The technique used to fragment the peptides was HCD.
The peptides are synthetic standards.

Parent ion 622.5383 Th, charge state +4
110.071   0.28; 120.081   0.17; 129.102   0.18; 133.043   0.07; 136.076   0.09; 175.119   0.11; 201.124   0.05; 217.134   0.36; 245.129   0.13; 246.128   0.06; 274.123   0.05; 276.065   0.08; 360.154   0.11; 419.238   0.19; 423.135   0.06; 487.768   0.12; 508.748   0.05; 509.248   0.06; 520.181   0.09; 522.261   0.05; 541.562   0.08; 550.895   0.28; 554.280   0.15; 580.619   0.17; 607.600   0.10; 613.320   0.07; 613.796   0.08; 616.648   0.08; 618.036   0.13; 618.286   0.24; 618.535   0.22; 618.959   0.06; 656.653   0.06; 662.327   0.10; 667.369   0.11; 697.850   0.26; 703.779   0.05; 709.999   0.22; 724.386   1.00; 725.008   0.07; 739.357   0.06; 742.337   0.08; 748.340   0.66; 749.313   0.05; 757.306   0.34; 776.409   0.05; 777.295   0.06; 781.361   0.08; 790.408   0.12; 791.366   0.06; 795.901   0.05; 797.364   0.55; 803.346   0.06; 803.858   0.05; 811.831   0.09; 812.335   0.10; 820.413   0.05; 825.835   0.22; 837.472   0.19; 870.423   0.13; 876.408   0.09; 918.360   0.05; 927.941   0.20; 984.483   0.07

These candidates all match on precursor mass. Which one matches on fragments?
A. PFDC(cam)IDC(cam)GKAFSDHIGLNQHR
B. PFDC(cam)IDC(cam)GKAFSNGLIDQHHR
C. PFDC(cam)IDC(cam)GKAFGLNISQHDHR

A fits best. A count of matched b and y ions gives 26 for A, 16 for B and 16 for C.

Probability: 0.99
Peak labels: 110.071 immonium H | 120.081 immonium F | 133.043 immonium C(cam) | 175.119 y1 | 217.134 a2 | 245.129 b2 | 246.128 int C(cam)I-CO | 274.123 int C(cam)I | 276.065 int DC(cam) | 360.154 b3 | 419.238 y7++ | 423.135 int FDC(cam) | 487.768 y8++ | 520.181 b4 | 550.895 b14+++ | 554.280 y4 | 580.619 y15+++ | 607.600 b16+++ | 618.036 prec-H2O++++ | 618.286 prec-NH3++++ | 618.535 prec-NH3++++ 13C | 618.959 y16+++ | 656.653 y17+++ | 662.327 y11++ | 667.369 y5 | 697.850 y12++ | 709.999 y18+++ | 724.386 y6 | 748.340 y19+++ | 757.306 b13++ | 790.408 y14++ | 797.364 y20+++ | 825.835 b14++ | 837.472 y7 | 870.423 y15++ | 927.941 y16++ | 984.483 y17++